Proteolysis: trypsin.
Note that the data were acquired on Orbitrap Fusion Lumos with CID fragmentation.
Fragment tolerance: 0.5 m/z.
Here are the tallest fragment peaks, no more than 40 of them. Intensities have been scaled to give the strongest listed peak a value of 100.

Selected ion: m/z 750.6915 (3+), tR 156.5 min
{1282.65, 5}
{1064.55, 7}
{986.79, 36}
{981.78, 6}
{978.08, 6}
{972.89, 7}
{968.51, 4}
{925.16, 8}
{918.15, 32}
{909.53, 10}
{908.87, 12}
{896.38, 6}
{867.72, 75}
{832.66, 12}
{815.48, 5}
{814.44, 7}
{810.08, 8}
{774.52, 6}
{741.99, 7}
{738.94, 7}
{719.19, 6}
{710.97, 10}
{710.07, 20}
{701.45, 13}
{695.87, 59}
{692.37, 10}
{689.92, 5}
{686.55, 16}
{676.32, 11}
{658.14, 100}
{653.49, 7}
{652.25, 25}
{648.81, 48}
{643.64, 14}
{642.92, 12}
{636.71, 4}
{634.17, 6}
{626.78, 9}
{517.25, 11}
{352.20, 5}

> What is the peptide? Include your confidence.
[TMT6plex]-EELYQGDAFHQADTHIF
Estimated probability: 0.99
Other contenders: none close

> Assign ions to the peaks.
y_6(2+) 352.20
y_4 517.25
b_15(3+) 658.14
b_16(3+) 695.87
b_10-18(2+) 701.45
b_10(2+) 710.07
b_11(2+) 774.52
b_12(2+) 810.08
y_7-17 814.44
b_13(2+) 867.72
b_14-18(2+) 908.87
b_14(2+) 918.15
y_8 968.51
b_15(2+) 986.79
b_7 1064.55
b_9 1282.65

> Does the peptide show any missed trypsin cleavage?
Missed cleavages: none.

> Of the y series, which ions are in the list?
y4, y6 and y8.